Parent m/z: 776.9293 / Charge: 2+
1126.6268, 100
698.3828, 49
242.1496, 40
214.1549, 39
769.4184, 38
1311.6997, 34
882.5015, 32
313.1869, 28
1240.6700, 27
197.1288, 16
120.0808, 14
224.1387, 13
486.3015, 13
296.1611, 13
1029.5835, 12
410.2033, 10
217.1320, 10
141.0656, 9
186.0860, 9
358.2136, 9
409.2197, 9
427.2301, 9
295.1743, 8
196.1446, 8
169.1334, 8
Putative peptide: QLANPFLAPDLTPR - firm, 99%
Elemental formula: C71H113N19O20; Calculated mass: 1551.8409 Da; Cleavages seen: 8 of 13; Order not fixed by the main ion series: Q1-L2, P9-D10, L11-R14
Peak assignments:
486.30	y_4
698.38	y_6
769.42	y_7
882.50	y_8
1029.58	y_9
1126.63	y_10
1240.67	y_11
1311.70	y_12
242.15	b_2
313.19	b_3
427.23	b_4
224.14	b_2-H2O
295.17	b_3-H2O
296.16	b_3-NH3
409.22	b_4-H2O
410.20	b_4-NH3
214.15	a_2
186.09	int AN
358.21	int PFL
120.08	imm F

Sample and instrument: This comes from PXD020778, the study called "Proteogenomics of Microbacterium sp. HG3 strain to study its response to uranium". The origin of the sample is Microbacterium sp. Sample details: strain: HG3. The peptides come from proteins digested with trypsin. Instrument | Q Exactive HF.